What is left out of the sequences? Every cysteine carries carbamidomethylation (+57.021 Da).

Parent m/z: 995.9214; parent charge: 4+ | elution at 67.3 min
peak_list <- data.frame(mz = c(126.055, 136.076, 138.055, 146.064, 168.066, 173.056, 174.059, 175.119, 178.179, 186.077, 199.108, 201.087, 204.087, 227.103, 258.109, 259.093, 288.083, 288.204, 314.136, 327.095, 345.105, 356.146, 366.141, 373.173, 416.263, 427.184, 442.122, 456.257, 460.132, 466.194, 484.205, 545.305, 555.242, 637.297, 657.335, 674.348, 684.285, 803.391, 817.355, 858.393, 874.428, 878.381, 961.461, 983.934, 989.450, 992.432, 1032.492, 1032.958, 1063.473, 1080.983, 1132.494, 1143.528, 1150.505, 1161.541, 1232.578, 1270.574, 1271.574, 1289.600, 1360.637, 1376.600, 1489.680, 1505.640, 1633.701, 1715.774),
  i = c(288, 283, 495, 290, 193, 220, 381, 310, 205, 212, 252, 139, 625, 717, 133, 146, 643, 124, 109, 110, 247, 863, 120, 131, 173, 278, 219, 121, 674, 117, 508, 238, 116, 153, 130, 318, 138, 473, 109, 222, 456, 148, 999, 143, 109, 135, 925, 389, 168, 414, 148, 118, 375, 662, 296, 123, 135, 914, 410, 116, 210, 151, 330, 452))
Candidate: [+42.0106]-MDGDGDPESVSHPEEASPEEQPEEAGAEASAEEEQLR
Reliability: good, 90%
Alternative assignments: n/a
Chemical formula: C160H242N44O73S
Bonds covered: 16 of 36
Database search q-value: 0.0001
Taxon: Mus musculus
Order not shown by the fragments: D2-Q21, P22-E23
Annotation: {"a1": 146.064, "DG internal": 173.056, "b1": 174.059, "y1": 175.119, "PE-CO internal": 199.108, "EA internal": 201.087, "PE internal": 227.103, "EQ internal": 258.109, "EE internal": 259.093, "DGD internal": 288.083, "y2": 288.204, "PES internal": 314.136, "DGDG internal": 345.105, "PEE internal": 356.146, "y3": 416.263, "PEEA internal": 427.184, "PEEQ internal": 484.205, "y4": 545.305, "PEEAGA internal": 555.242, "PESVSH internal": 637.297, "y5": 674.348, "y6": 803.391, "y16(2+)": 858.393, "y7": 874.428, "y8": 961.461, "y9": 1032.492, "y10-H2O": 1143.528, "y10": 1161.541, "y11": 1232.578, "y12": 1289.600, "y13": 1360.637, "y14": 1489.680, "y16": 1715.774}

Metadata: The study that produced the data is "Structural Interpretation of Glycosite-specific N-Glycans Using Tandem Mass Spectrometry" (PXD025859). The sample: organism: Mus musculus; material: brain; treatment: untreated; extract: MAX glycopeptide enrichment. Proteins were cut into peptides with trypsin. Fragmentation by HCD; spectra measured on Orbitrap Fusion Lumos.